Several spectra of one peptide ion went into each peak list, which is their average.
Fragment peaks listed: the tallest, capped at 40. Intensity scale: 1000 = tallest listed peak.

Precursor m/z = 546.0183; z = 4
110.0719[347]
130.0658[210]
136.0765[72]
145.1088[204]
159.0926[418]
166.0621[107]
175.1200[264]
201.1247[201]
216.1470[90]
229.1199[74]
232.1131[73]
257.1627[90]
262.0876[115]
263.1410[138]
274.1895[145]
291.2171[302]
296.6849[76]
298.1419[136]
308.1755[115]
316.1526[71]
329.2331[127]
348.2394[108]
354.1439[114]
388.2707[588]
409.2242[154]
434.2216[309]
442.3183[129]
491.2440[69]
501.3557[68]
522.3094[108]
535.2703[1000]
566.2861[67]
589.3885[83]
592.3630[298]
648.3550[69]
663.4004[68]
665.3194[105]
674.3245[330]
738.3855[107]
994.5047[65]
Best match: (itraq4)-YTITDQQHTDWITC(cam)VR - 0.99
PTMs: an iTRAQ 4-plex tag on the N-terminus and carbamidomethylation on C14
Formula: C92[13C]3H145N26[15N]O30S
Share of listed intensity explained: 58%
Bonds covered: 12 of 15
Marked peaks:
y1 175.1200
y2 274.1895
y3 434.2216
y4 535.2703
y5 648.3550
b1 308.1755
b2 409.2242
b3 522.3094
b5 738.3855
b7 994.5047
b8(2+) 566.2861
b10(2+) 674.3245
y2-NH3 257.1627
b10-H2O(2+) 665.3194
TC(cam) internal 262.0876
HTD internal 354.1439
immonium H 110.0719
immonium Y 136.0765
immonium W 159.0926
intact tag 145.1088

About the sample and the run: Taxonomy: Plasmodium falciparum. The method of fragmentation was HCD.